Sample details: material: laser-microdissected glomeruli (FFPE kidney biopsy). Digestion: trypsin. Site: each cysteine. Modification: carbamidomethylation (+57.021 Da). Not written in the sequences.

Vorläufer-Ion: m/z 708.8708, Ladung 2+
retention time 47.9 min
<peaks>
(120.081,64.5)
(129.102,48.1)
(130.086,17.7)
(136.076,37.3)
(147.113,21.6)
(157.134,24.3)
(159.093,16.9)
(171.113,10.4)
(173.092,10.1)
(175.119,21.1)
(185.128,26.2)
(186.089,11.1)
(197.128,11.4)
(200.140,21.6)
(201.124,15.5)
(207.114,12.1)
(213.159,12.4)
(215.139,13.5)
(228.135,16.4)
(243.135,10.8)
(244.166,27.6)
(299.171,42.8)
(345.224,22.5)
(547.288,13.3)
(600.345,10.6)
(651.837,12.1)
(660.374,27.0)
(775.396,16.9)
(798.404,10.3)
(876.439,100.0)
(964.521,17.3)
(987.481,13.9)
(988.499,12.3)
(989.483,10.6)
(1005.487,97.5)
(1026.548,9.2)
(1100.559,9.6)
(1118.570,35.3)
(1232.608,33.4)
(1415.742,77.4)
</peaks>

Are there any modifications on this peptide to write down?
Yes. Present: deamidation on Q5.

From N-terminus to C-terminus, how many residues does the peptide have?
The peptide has 13 residues.

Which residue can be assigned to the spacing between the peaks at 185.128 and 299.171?
Taking the difference yields 114.043, in agreement with asparagine (N), residue mass 114.043.

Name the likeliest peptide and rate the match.
IANLQ(deam)TDLSDGLR, high, 99%

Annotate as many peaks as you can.
876.439 = y8; 1005.487 = y9; 299.171 = b3; 1118.570 = y10; 1232.608 = y11; 660.374 = y6; 185.128 = b2; 157.134 = a2; 345.224 = y3; 200.140 = int. NL-CO; 175.119 = y1; 775.396 = y7; 228.135 = int. NL; 201.124 = int. LS; 987.481 = y9-H2O; 215.139 = int. LQ(deam)-CO; 547.288 = y5; 186.089 = int. AN; 243.135 = int. LQ(deam); 171.113 = int. GL; 1100.559 = y10-H2O

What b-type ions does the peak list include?
b2 and b3.

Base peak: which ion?
What appears at m/z 876.439 is y8, namely the last 8 residues (TDLSDGLR), charge 1+.

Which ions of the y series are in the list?
y1, y3, y5, y6, y7, y8, y9, y10 and y11.

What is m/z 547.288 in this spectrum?
m/z 547.288 = y5; the last 5 residues (SDGLR), charge 1+.